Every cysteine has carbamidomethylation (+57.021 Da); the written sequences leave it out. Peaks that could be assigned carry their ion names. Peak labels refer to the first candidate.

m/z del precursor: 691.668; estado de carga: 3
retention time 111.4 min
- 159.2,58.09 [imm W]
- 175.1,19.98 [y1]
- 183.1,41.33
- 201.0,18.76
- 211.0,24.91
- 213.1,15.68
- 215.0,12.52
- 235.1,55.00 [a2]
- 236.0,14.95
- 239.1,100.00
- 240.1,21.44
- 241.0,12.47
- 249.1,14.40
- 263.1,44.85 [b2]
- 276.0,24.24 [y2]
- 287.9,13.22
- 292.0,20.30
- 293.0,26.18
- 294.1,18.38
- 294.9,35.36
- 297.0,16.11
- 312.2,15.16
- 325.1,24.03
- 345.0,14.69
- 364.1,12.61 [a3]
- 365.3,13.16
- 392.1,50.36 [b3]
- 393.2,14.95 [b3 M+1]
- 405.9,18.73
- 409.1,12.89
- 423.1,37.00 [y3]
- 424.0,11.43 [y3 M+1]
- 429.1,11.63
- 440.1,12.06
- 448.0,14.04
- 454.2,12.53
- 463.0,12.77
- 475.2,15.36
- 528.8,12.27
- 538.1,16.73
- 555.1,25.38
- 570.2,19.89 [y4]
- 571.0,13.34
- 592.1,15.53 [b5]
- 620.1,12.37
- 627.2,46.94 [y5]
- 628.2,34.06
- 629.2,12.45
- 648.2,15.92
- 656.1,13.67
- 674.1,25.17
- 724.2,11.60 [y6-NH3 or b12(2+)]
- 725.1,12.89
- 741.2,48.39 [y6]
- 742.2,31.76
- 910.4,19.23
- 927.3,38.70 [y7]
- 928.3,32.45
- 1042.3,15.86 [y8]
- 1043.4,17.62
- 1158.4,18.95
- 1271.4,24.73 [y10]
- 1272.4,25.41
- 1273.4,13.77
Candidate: VYEVTPLNDDWNGFFTR
Match confidence: very strong
Also possible: none in contention
Modified residues: none; Chemical formula: C96H133N23O29; Theoretical neutral mass: 2071.9640 Da; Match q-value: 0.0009; Measured neutral mass: 2071.982 Da

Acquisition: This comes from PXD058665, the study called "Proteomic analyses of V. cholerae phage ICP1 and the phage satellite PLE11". Species in the dataset: Vibrio cholerae O1 biovar El Tor str. N16961 and Vibrio phage ICP1_2006_E. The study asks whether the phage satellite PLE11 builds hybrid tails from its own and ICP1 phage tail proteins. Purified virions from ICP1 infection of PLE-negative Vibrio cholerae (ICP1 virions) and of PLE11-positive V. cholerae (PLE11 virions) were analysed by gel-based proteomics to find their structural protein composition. Sample details: strain: ICP1_2006_Dha_E deltaCRISPR deltacas2-3; material: purified ICP1 virions; genotype: PLE-negative host; treatment: infection with ICP1_2006_Dha_E deltaCRISPR deltacas2-3 at MOI 2.5. Peptides were generated by digestion with trypsin. Measured on Orbitrap Fusion Lumos (HCD). MS2 resolution: low (0.5 m/z tolerance).